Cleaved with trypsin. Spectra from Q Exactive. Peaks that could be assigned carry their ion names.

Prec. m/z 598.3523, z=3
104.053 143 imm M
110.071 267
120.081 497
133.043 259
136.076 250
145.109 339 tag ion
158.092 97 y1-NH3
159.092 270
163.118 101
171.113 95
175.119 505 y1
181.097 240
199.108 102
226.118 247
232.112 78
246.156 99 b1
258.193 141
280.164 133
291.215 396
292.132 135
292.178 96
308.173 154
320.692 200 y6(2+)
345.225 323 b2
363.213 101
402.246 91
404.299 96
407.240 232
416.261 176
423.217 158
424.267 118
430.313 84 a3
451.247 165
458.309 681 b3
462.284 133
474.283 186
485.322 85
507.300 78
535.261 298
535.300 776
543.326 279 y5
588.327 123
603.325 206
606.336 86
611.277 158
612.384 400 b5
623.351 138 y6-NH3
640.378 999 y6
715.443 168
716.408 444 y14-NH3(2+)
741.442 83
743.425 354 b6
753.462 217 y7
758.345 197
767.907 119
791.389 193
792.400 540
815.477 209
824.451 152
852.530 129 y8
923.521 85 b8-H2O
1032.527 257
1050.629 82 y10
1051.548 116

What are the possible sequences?
[iTRAQ4plex]-TVIPGMPTVIPPGLTR (99%)

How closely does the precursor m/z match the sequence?
A theoretical m/z of 598.3540 puts the error at -2.9 ppm.